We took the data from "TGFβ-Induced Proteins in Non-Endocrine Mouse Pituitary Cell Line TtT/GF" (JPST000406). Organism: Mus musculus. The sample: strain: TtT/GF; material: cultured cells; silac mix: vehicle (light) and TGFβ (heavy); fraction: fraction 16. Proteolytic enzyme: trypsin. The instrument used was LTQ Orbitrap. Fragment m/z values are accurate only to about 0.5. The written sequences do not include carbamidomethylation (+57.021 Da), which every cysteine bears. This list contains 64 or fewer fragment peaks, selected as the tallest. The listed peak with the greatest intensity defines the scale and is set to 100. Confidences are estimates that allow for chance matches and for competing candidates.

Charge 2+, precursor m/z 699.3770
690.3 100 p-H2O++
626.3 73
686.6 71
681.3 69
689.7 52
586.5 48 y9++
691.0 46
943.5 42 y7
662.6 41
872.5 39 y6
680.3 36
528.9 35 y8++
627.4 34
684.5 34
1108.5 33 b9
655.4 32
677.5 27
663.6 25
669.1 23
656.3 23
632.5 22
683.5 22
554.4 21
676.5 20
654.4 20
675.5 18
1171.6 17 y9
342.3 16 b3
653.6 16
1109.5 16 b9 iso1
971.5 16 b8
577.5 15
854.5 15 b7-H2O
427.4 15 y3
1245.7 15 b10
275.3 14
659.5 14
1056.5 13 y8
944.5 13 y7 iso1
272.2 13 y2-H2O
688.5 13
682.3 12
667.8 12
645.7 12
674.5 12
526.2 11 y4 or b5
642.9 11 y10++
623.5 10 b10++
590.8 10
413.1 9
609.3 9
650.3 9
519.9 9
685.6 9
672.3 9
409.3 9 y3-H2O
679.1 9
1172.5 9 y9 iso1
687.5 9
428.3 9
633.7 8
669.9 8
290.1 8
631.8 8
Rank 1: ILDIACWVHHK[Label:13C(6)]
Chance of being right: 99%
Modifications: a heavy SILAC label on K11
Molecular formula: C58[13C]6H98N18O15S
Theoretical neutral mass: 1396.7381 Da
Precursor mass error: +1.0 ppm